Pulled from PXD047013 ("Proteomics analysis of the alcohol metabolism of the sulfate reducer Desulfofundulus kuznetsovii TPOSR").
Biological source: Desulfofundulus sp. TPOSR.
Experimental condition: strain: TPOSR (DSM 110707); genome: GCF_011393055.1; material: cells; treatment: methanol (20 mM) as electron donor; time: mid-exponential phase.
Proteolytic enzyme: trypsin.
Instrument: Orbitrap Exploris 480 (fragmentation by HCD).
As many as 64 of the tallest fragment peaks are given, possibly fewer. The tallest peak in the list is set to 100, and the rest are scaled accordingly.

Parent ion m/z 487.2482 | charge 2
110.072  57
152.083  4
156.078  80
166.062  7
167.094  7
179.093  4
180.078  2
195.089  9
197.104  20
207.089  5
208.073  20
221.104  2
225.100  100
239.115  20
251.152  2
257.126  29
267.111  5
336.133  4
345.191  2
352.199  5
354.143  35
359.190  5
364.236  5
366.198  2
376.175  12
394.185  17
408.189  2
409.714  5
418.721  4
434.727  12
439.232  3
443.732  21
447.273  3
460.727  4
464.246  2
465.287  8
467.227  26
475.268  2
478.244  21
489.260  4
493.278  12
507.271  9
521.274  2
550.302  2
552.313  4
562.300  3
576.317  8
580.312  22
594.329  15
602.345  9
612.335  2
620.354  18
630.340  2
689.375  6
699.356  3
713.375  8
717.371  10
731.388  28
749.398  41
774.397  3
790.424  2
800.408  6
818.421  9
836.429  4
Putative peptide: SHELLHTH [near certain, 99%]
Modified residues: none; Error: +4.2 ppm; Intensity explained: 85%; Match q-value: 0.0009; Protein match: NAD(P)-dependent iron-only hydrogenase catalytic subunit (SAMN02745219_01250, A0A1M6EME0); Measured neutral mass: 972.482 Da; Order not shown by the fragments: none
Ion assignments: b2+ = 225.100, y1+ = 156.078, immonium H = 110.072, y6+ = 749.398, b3+ = 354.143, y2+ = 257.126, y6-H2O+ = 731.388, b4+ = 467.227, b5+ = 580.312, parent-H2O++ = 478.244, y7++ = 443.732, y2-H2O+ = 239.115, a2+ = 197.104, y5+ = 620.354, y3+ = 394.185, y3-H2O+ = 376.175, HELL internal = 493.278, y7-H2O++ = 434.727, b6+ = 717.371, y4+ = 507.271, b7+ = 818.421, y5-H2O+ = 602.345, LLHT internal = 465.287, a6+ = 689.375, b7-H2O+ = 800.408, b7++ = 409.714, LLH internal = 364.236, LHT internal = 352.199, b6++ = 359.190, b2-H2O+ = 207.089, HE internal = 267.111, y4-H2O+ = 489.260, b3-H2O+ = 336.133, a5+ = 552.313, a4+ = 439.232, b5-H2O+ = 562.300, b6-H2O+ = 699.356, a7+ = 790.424, LH internal = 251.152, y6-H2O++ = 366.198